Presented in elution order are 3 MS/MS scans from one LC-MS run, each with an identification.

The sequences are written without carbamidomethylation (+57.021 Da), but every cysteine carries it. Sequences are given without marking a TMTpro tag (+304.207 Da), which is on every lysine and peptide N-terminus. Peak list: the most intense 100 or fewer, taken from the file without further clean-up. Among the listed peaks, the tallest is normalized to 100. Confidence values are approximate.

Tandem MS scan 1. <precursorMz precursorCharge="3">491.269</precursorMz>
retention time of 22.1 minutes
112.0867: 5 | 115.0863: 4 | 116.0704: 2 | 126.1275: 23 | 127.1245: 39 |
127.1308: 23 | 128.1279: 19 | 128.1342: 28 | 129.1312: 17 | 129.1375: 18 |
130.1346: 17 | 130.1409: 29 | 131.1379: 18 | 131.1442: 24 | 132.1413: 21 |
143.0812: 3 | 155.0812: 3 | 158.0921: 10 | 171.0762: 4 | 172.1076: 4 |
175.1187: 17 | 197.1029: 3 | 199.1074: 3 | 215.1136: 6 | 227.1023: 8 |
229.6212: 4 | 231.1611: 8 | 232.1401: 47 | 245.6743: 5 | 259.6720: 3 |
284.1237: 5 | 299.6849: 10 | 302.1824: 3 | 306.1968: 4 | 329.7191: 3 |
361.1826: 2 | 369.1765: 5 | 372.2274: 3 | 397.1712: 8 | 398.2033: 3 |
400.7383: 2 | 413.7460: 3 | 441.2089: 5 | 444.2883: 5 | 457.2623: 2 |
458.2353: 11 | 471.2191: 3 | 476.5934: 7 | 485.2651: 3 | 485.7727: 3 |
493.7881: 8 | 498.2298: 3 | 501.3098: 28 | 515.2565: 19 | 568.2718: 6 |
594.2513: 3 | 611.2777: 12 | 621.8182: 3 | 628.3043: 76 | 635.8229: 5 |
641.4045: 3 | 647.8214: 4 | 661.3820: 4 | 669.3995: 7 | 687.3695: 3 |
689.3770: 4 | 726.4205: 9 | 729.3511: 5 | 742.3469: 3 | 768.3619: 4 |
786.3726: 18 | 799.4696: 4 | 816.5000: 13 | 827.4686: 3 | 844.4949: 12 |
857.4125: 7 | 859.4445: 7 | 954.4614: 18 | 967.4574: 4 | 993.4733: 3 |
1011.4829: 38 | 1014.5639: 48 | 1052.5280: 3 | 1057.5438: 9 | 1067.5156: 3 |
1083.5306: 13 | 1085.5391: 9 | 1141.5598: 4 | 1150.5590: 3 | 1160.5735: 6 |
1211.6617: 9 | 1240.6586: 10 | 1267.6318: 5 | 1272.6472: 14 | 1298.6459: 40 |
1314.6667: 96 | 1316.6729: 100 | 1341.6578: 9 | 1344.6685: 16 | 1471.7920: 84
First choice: RGPAGTP(ox)GPEGR [fairly high]
Ion assignments:
ion	m/z
y1	175.1187
y2	232.1401
y3	361.1826
y4	458.2353
y4(2+)	229.6212
y5	515.2565
y6	628.3043
y7	729.3511
y8	786.3726
y9	857.4125
y10	954.4614
y11	1011.4829
b1(2+)	231.1611
b2(2+)	259.6720
b5(2+)	372.2274
b6	844.4949
b8	1014.5639
b10	1240.6586
y1-NH3	158.0921
y2-NH3	215.1136
y4-NH3	441.2089
y5-NH3	498.2298
y6-NH3	611.2777
y8-H2O	768.3619
y11-H2O	993.4733
b2-NH3	501.3098
b3-NH3(2+)	299.6849
b4-NH3	669.3995
b5-NH3	726.4205
b6-NH3	827.4686
b6-H2O(2+)	413.7460
a6	816.5000
parent-H2O(3+)	485.2651
parent	1471.7920
int P(ox)G-CO	143.0812
int GP	155.0812
int P(ox)G	171.0762
int PE-CO	199.1074
int PE	227.1023
int GPE	284.1237
int TP(ox)GP	369.1765
int P(ox)GPE	397.1712
immonium R-NH3	112.0867
reporter	126.1275
reporter	127.1245
reporter	127.1308
reporter	128.1279
reporter	128.1342
reporter	129.1312
reporter	129.1375
reporter	130.1346
reporter	130.1409
reporter	131.1379
reporter	131.1442
reporter	132.1413

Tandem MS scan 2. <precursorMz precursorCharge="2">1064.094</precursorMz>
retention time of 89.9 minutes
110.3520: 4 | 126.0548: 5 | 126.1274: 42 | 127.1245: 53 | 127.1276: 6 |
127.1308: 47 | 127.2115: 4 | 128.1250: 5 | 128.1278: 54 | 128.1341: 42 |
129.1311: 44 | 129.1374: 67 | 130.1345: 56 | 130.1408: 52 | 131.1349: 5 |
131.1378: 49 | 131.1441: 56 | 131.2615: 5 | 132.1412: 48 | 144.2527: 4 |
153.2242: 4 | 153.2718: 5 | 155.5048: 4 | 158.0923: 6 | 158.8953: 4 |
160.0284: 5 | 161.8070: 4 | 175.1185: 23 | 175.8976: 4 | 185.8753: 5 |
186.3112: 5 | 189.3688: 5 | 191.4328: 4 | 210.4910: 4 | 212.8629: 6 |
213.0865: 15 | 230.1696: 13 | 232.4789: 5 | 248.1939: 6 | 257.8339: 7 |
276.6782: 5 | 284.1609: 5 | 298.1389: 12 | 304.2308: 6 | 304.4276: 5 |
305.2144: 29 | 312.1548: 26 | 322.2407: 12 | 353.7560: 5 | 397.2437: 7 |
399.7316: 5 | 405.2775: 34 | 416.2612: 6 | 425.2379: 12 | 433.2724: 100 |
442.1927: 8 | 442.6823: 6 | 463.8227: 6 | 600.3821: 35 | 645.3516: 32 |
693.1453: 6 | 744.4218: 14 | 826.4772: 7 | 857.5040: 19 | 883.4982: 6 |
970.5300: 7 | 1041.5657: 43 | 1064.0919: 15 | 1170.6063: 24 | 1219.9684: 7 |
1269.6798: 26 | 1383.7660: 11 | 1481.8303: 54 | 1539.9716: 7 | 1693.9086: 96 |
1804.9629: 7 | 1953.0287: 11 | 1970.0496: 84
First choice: QPDVIVEASGPEAIQIR at M+1 [high]
Ion assignments:
ion	m/z
y1	175.1185
y3	416.2612
y5	600.3821
y7	826.4772
y8	883.4982
y9	970.5300
y10	1041.5657
y11	1170.6063
y12	1269.6798
y14	1481.8303
y16	1693.9086
b1	433.2724
b3	645.3516
b4	744.4218
b5	857.5040
y1-NH3	158.0923
a1	405.2775
int PD	213.0865
int PEA	298.1389
int PDV	312.1548
int PDVI	425.2379
whole tag	305.2144
reporter	126.1274
reporter	127.1245
reporter	127.1276
reporter	127.1308
reporter	128.1250
reporter	128.1278
reporter	128.1341
reporter	129.1311
reporter	129.1374
reporter	130.1345
reporter	130.1408
reporter	131.1349
reporter	131.1378
reporter	131.1441
reporter	132.1412

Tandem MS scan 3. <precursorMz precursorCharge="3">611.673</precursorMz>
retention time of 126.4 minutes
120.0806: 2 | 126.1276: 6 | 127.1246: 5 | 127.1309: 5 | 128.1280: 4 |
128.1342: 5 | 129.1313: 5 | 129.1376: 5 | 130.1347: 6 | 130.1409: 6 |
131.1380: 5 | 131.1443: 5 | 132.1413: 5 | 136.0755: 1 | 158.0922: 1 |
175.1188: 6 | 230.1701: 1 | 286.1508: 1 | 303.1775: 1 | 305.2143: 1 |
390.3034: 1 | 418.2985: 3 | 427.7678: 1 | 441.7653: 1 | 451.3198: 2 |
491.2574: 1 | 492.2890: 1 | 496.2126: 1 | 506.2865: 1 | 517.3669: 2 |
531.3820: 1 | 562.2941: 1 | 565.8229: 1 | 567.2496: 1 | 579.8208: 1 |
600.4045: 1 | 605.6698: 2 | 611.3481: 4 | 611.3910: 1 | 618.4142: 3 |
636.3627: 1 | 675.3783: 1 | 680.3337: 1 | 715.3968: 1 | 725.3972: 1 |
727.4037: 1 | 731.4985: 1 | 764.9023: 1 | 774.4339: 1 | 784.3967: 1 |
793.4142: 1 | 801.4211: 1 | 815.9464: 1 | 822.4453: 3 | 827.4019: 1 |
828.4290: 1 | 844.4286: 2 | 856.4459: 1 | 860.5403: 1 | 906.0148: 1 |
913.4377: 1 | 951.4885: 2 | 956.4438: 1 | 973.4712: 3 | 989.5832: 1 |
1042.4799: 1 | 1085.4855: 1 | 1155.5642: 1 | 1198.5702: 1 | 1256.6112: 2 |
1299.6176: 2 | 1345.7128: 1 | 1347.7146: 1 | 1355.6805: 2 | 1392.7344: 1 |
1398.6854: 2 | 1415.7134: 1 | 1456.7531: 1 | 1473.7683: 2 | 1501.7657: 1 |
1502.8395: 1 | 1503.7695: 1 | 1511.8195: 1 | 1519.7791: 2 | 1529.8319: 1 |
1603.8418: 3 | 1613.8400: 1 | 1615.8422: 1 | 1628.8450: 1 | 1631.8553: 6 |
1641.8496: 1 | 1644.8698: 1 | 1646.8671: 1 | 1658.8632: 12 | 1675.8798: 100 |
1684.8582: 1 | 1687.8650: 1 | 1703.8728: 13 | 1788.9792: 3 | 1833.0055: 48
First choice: LVTLEEFLASTQR + a sodium ion in place of a proton (+21.982 Da) (site open) [fairly high]
Ion assignments:
ion	m/z
y1	175.1188
y2	303.1775
y4	491.2574
y5	562.2941
y6	675.3783
y7	822.4453
y8	973.4712
y12	1415.7134
b1	418.2985
b2	517.3669
b3	618.4142
b4	731.4985
b5	860.5403
y1-NH3	158.0922
y2-NH3	286.1508
y8-NH3	956.4438
y9-NH3	1085.4855
y10-NH3	1198.5702
y11-NH3	1299.6176
y12-NH3	1398.6854
b3-H2O	600.4045
a1	390.3034
parent-H2O(3+)	605.6698
parent	1833.0055
immonium F	120.0806
whole tag	305.2143
reporter	126.1276
reporter	127.1246
reporter	127.1309
reporter	128.1280
reporter	128.1342
reporter	129.1313
reporter	129.1376
reporter	130.1347
reporter	130.1409
reporter	131.1380
reporter	131.1443
reporter	132.1413

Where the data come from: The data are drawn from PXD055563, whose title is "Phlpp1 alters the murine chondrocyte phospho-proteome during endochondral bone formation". Species sampled: Mus musculus. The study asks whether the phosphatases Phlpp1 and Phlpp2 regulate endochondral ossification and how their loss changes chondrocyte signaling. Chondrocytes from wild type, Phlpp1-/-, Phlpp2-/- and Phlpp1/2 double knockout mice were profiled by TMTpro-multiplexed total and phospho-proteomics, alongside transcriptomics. Recorded for this sample: material: chondrocytes; extract: total protein (unenriched); fraction: 05. The digest was prepared with trypsin. Which instrument? Orbitrap Fusion Lumos.